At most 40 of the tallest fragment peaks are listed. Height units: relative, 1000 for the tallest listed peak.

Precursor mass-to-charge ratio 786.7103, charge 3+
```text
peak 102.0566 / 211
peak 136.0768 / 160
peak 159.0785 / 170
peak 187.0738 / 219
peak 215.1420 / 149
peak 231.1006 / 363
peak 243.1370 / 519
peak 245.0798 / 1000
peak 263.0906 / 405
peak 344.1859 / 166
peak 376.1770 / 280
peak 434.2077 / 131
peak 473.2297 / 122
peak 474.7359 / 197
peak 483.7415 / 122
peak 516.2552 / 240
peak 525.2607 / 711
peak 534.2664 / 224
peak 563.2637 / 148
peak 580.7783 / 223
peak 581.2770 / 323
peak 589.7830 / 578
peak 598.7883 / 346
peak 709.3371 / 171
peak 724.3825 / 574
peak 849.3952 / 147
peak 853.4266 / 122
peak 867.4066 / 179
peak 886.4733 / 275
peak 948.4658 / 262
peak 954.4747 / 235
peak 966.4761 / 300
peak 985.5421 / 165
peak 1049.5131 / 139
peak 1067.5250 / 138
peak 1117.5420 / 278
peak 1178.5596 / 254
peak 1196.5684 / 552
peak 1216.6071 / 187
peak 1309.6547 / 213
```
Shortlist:
- DAEQQDDQIVVYTEPSDLHR 90%
PTMs: none
Precursor error: +13.5 ppm
Backbone bonds with an ion: 6 of 19
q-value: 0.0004
Fragment annotation: 102.06 (imm E), 136.08 (imm Y), 159.08 (a2), 187.07 (b2), 724.38 (y6), 853.43 (y7), 954.47 (y8), 1117.54 (y9), 1216.61 (y10)
Looks chimeric with: EGGHTVGAGTVTEIED [z=2] - 263.09 (y2), 376.18 (y3), 581.28 (b6), 709.34 (b8), 867.41 (b10), 966.48 (b11), 1067.53 (b12), 1196.57 (b13), 1309.65 (b14)

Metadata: Sample conditions: material: bacterial cells; medium: meat simulation medium; time: exponential growth phase. The proteins had been digested by trypsin. Recorded with HCD fragmentation (instrument: Q Exactive HF-X).